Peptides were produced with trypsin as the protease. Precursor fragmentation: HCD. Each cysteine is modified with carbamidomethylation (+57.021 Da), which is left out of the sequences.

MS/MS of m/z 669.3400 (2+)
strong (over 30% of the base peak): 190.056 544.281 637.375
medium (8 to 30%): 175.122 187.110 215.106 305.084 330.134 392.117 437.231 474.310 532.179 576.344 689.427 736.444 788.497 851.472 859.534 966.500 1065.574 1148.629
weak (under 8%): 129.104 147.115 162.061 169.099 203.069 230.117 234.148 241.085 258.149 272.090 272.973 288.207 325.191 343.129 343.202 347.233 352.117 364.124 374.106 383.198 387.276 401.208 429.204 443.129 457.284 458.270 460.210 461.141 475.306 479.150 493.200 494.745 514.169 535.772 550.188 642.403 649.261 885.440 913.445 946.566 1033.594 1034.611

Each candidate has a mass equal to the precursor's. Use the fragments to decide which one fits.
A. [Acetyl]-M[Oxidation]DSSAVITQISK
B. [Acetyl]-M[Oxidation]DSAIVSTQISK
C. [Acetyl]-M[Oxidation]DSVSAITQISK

Chosen: A ([Acetyl]-M[Oxidation]DSSAVITQISK). Ion matches (b and y): 16 for A, 10 for B and 12 for C.

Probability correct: 0.99
Marked peaks: 147.115: y1 +K, 234.148: y2 +S, 347.233: y3 +I, 576.344: y5 +TQ, 689.427: y6 +I, 788.497: y7 +V, 859.534: y8 +A, 946.566: y9 +S, 1033.594: y10 +S, 1148.629: y11 +D, 190.056: b1 +[Acetyl]-M[Oxidation], 305.084: b2 +D, 392.117: b3 +S, 479.150: b4 +S, 550.188: b5 +A, 649.261: b6 +V, 129.104: y1-H2O, 457.284: y4-H2O, 458.270: y4-NH3, 241.085: b2-CH4SO, 374.106: b3-H2O, 461.141: b4-H2O, 532.179: b5-H2O, 162.061: a1, 364.124: a3, 258.149: internal SAV, 325.191: internal ITQ-H2O, 343.202: internal ITQ